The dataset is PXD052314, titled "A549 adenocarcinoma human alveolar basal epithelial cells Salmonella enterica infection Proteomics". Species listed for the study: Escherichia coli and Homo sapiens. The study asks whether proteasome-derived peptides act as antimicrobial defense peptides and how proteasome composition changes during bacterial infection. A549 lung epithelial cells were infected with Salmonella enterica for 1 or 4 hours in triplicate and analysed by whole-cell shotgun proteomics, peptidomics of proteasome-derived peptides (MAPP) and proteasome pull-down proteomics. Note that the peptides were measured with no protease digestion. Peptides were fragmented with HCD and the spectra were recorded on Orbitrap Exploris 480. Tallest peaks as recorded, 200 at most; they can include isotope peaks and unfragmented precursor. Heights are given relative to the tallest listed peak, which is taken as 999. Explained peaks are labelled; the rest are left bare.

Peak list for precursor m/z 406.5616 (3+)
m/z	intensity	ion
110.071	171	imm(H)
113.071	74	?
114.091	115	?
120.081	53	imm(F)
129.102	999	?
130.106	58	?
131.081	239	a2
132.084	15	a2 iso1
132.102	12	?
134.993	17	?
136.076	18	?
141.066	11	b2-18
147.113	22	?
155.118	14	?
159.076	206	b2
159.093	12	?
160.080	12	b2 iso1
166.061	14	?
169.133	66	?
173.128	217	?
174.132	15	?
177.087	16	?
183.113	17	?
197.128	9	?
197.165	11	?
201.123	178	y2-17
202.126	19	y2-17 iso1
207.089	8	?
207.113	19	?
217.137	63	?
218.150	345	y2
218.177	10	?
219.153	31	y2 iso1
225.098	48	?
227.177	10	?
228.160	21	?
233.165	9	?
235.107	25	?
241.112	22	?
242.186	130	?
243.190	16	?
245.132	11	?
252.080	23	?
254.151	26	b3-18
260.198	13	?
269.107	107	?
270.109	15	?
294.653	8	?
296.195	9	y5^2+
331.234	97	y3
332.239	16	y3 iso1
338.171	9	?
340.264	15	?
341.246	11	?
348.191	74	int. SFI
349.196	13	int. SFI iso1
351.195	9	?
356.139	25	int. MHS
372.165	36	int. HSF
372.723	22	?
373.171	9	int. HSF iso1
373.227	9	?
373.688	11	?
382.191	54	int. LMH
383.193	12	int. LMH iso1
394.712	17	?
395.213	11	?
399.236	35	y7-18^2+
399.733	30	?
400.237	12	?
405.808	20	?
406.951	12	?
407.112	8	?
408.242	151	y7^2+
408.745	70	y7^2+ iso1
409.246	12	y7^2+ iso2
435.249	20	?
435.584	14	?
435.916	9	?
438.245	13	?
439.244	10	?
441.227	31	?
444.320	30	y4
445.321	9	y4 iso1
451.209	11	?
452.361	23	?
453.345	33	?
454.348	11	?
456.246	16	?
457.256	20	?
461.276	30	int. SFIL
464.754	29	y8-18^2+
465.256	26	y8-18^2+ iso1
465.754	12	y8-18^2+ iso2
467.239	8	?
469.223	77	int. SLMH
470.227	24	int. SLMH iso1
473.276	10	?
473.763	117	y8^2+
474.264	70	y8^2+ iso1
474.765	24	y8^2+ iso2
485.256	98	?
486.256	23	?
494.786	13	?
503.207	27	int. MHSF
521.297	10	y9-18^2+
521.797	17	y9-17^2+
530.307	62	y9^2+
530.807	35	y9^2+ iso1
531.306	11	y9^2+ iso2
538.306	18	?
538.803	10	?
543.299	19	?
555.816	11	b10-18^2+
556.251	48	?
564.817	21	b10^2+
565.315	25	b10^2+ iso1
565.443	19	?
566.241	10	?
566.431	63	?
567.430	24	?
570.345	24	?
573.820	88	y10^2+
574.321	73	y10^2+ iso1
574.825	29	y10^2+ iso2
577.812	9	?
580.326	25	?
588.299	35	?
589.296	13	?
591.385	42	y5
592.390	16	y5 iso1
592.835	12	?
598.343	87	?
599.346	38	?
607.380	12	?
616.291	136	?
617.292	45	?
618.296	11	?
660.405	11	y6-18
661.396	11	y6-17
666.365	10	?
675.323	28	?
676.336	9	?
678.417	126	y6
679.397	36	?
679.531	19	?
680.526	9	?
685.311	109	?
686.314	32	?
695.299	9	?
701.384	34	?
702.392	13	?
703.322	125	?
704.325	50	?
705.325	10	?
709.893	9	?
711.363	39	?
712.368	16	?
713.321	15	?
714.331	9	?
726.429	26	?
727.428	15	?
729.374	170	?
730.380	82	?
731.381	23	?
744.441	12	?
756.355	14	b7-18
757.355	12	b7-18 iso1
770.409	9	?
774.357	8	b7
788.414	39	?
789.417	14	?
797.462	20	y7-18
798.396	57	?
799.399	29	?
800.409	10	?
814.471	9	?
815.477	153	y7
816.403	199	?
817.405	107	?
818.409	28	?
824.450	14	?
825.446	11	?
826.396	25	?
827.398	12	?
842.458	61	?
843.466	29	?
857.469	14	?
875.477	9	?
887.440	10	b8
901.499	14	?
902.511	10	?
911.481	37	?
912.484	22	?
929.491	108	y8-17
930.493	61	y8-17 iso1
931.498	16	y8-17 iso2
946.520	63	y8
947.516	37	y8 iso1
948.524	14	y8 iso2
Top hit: ASLMHSFILKA, probability 0.99
Theoretical neutral mass: 1216.6638 Da
Error: -0.7 ppm
Share of listed intensity explained: 40%
Bonds covered: 10 of 10
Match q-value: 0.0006
Precursor neutral mass: 1216.663 Da
Residues whose order the peaks leave open: none